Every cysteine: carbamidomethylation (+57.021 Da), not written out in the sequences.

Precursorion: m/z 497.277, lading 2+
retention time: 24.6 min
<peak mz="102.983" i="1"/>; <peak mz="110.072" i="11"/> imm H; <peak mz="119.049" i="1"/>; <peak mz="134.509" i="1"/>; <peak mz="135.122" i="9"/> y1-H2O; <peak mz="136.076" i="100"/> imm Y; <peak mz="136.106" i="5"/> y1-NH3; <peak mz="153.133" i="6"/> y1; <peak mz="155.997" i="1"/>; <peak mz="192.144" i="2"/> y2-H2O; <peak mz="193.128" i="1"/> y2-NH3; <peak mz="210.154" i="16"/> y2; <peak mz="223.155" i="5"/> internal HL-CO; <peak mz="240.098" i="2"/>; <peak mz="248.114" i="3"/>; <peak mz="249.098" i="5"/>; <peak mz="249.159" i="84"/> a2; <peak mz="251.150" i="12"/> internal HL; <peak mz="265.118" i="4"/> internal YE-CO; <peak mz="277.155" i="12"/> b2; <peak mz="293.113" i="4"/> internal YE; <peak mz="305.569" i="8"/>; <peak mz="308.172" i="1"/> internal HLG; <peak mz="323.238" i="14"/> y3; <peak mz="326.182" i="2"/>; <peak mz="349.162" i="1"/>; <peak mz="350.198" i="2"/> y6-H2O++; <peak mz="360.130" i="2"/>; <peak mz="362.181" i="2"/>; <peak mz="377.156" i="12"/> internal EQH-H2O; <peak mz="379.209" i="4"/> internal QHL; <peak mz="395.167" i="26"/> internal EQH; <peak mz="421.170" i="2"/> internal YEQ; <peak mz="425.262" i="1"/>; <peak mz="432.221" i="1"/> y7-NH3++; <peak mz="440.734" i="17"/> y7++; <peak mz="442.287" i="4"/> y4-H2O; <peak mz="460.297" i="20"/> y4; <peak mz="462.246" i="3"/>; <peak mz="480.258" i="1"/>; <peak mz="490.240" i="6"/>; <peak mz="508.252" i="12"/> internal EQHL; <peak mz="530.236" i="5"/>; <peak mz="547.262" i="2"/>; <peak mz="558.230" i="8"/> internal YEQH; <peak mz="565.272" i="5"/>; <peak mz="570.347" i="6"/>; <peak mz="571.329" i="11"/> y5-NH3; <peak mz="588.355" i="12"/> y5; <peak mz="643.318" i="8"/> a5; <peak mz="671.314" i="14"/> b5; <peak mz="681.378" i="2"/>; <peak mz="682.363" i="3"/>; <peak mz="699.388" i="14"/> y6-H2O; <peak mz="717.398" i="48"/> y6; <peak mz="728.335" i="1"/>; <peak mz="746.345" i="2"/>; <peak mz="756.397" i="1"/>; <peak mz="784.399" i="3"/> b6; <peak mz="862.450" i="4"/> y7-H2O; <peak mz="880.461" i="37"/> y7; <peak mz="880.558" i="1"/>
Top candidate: LYEQHLGK(+6), 99%
PTMs: a heavy SILAC label on K8; Formula: C39[13C]6H70N12O13; Calculated mass: 992.5387 Da; Matched intensity: 89%; Bond coverage: 7 of 7; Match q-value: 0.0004; Residues whose order the peaks leave open: none

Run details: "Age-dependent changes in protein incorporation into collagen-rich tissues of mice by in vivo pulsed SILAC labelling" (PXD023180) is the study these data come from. Source organism: Mus musculus. Digestion was done with trypsin. The method of fragmentation was HCD.